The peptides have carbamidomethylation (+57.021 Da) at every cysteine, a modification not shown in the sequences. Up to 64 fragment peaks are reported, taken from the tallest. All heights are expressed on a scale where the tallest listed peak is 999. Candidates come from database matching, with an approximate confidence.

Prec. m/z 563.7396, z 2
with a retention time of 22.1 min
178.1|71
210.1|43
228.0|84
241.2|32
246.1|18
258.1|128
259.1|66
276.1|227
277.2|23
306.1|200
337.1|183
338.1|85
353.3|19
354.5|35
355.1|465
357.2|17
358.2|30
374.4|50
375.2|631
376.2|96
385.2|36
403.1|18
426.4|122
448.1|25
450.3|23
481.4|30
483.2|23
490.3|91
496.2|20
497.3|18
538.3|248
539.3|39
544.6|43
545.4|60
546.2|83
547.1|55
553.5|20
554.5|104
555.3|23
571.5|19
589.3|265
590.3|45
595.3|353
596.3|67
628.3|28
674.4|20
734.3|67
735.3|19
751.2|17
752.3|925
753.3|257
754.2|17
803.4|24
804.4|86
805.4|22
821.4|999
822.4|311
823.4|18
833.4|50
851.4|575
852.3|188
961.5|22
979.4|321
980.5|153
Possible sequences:
  SAM[Oxidation]PEGYVQE, 0.99
Formula: C47H71N11O19S
Bond coverage: 7 of 9
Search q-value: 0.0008
Protein's organism: Aequorea victoria
Observed mass: 1125.465 Da
Cleavage: one end was not made by the enzyme
Residues whose order the peaks leave open: S1-M3
What each peak is: y7 (821.4), b7 (752.3), y3 (375.2), b8 (851.4), y5 (595.3), b9 (979.4), y7 13C (822.4), b6 (589.3), b7 13C (753.3), y4 (538.3), y2 (276.1), b3 (306.1), b8 13C (852.3), b9 13C (980.5), y2-H2O (258.1), prec-H2O²⁺ (554.5), y3 13C (376.2), y7-NH3 (804.4), y5 13C (596.3), b7-H2O (734.3), b8-H2O (833.4), b6 13C (590.3), y4 13C (539.3), b4-H2O (385.2), y3-NH3 (358.2), y7-H2O (803.4), b9-H2O (961.5), y7-NH3 13C (805.4), b4 (403.1), y3-H2O (357.2)

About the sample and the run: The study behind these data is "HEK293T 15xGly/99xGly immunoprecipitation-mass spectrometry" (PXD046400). Organism of origin: Homo sapiens. Recorded for this sample: strain: HEK293T; material: cells; extract: anti-HA immunoprecipitate. Digestion was done with trypsin. Acquisition: CID on LTQ Orbitrap Elite. Fragment masses are of low resolution, good to about 0.5 m/z.